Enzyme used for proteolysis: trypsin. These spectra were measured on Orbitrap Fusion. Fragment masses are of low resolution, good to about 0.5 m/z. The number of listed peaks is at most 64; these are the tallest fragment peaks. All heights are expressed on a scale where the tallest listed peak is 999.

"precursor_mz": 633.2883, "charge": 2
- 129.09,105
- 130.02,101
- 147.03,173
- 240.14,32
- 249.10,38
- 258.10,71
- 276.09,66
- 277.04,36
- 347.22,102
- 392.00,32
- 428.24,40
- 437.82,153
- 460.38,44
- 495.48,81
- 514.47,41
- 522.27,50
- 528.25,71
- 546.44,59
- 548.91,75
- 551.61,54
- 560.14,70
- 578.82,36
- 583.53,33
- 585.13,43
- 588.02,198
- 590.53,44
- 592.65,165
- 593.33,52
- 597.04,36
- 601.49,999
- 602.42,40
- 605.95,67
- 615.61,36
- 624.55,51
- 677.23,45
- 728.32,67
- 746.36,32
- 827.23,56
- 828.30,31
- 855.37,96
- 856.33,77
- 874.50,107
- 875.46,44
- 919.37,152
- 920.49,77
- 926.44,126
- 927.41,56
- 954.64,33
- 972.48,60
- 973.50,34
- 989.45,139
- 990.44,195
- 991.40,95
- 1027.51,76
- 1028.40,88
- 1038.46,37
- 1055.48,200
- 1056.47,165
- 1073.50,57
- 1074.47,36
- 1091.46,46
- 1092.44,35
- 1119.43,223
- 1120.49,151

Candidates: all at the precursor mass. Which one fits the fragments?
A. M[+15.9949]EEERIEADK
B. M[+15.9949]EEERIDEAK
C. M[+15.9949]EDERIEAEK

M[+15.9949]EDERIEAEK, option C. Matched b and y ions per candidate: 6 for A, 9 for B and 15 for C.

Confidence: near certain
Peak assignments: 1119.43 [b9]; 990.44 [b8]; 147.03 [y1]; 437.82 [y7 2+]; 919.37 [b7]; 1120.49 [b9 isotope]; 989.45 [y8]; 874.50 [y7]; 129.09 [y1-H2O]; 347.22 [y3]; 991.40 [b8 isotope]; 495.48 [y8 2+]; 920.49 [b7 isotope]; 258.10 [y2-H2O]; 728.32 [y6-NH3]; 276.09 [y2]; 1091.46 [a9]; 677.23 [b5]; 875.46 [y7 isotope]; 249.10 [a2]; 277.04 [b2]; 392.00 [b3]